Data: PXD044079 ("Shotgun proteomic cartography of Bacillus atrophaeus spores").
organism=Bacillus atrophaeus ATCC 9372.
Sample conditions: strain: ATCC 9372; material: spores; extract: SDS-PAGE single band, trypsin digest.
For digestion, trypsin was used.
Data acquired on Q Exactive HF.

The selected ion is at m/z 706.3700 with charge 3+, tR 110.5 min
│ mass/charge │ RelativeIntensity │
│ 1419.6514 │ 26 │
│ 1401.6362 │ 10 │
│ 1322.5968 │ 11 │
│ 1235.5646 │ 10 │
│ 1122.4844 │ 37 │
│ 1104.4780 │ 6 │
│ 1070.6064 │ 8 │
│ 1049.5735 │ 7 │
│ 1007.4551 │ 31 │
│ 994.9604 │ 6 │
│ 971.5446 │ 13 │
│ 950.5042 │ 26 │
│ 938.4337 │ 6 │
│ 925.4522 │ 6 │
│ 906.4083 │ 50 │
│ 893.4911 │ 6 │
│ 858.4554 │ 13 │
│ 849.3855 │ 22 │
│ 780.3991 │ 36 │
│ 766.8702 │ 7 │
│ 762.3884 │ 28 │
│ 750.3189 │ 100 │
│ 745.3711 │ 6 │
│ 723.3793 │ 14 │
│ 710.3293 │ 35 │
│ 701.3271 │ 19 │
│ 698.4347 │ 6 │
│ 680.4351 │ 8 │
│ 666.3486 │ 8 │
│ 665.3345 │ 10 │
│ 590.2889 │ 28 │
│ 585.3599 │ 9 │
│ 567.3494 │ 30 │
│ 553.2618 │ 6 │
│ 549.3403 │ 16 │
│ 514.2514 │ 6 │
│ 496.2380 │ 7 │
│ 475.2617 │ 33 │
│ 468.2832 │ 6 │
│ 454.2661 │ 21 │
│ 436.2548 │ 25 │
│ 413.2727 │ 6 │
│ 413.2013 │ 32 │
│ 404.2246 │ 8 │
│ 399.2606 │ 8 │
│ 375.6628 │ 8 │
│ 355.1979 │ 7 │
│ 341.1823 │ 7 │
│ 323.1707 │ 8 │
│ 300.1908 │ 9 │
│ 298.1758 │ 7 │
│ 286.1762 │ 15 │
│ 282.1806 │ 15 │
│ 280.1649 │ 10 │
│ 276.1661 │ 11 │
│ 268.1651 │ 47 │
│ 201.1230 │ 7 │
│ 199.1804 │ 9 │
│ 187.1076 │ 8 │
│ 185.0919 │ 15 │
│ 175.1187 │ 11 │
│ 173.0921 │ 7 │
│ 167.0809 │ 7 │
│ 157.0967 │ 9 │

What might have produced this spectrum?
ATIISVIPSIDTGVC[Carbamidomethyl]DAQTR
Estimated probability: 0.99

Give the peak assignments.
* 175.1187 = y1
* 276.1661 = y2
* 404.2246 = y3
* 475.2617 = y4
* 590.2889 = y5
* 750.3189 = y6
* 375.6628 = y6^2+
* 849.3855 = y7
* 906.4083 = y8
* 1007.4551 = y9
* 1122.4844 = y10
* 1235.5646 = y11
* 1322.5968 = y12
* 1419.6514 = y13
* 710.3293 = y13^2+
* 766.8702 = y14^2+
* 173.0921 = b2
* 286.1762 = b3
* 399.2606 = b4
* 585.3599 = b6
* 1104.4780 = y10-18
* 1401.6362 = y13-18
* 701.3271 = y13-18^2+
* 268.1651 = b3-18
* 468.2832 = b5-18
* 567.3494 = b6-18
* 680.4351 = b7-18
* 157.0967 = internal-GV
* 167.0809 = internal-PS-18
* 185.0919 = internal-PS
* 187.1076 = internal-SV
* 201.1230 = internal-IS
* 280.1649 = internal-IPS-18
* 282.1806 = internal-ISV-18
* 298.1758 = internal-IPS
* 300.1908 = internal-ISV
* 413.2013 = internal-PSID
* 413.2727 = internal-IISV
* 514.2514 = internal-PSIDT
Probably mixed in: IKSDSDVLLVVGIGGSYLGAR/3 at m/z 707.06, with y7 723.3793, b7 745.3711, y8 780.3991, b8 858.4554, y10 950.5042, b9 971.5446, y11 1049.5735, b10 1070.6064